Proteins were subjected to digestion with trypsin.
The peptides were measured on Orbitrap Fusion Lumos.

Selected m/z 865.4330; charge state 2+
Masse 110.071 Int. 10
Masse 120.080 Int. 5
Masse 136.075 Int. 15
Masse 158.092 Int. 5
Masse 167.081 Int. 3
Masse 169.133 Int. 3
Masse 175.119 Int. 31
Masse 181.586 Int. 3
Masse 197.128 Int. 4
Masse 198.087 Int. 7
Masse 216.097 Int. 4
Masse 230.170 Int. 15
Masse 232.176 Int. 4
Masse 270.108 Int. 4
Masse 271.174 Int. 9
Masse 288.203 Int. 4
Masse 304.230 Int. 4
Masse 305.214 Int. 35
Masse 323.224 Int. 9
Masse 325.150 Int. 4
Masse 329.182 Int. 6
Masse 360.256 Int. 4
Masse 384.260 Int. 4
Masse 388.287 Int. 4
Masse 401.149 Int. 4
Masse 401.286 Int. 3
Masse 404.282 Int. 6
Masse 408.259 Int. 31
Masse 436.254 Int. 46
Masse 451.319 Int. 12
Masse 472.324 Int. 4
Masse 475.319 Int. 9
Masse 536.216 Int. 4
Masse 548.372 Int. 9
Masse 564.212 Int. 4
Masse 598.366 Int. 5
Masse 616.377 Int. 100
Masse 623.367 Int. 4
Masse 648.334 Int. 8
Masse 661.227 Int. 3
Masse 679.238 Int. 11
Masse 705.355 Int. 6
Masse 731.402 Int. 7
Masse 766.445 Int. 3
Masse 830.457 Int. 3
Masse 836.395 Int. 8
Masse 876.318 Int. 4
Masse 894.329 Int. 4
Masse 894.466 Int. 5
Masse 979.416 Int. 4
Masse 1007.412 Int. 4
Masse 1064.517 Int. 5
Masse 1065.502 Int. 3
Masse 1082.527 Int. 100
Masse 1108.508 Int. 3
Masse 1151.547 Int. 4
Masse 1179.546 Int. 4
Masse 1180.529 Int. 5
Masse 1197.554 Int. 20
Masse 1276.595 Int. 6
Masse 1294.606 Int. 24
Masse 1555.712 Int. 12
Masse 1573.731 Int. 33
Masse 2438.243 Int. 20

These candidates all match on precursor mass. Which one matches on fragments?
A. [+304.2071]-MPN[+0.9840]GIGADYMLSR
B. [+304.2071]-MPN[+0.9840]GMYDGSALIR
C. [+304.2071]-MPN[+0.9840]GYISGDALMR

The peptide is [+304.2071]-MPN[+0.9840]GMYDGSALIR (B). Per candidate, the matched b and y ions number 7 for A, 14 for B and 7 for C.

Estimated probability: 99%
Annotation: immonium Y = 136.075, y1-NH3 = 158.092, y1 = 175.119, internal GSA-H2O = 198.087, internal GSA = 216.097, internal PN[+0.9840]G = 270.108, y2-NH3 = 271.174, y2 = 288.203, whole tag = 305.214, internal GSAL = 329.182, y3-NH3 = 384.260, internal PN[+0.9840]GM = 401.149, y3 = 401.286, a1 = 408.259, b1 = 436.254, y4 = 472.324, internal PN[+0.9840]GMY = 564.212, y6-H2O = 598.366, y6 = 616.377, b3 = 648.334, internal PN[+0.9840]GMYD = 679.238, b4 = 705.355, y7 = 731.402, b5 = 836.395, y8 = 894.466, y10-H2O = 1064.517, y10-NH3 = 1065.502, y10 = 1082.527, y11-H2O = 1179.546, y11-NH3 = 1180.529, y11 = 1197.554, y12-H2O = 1276.595, y12 = 1294.606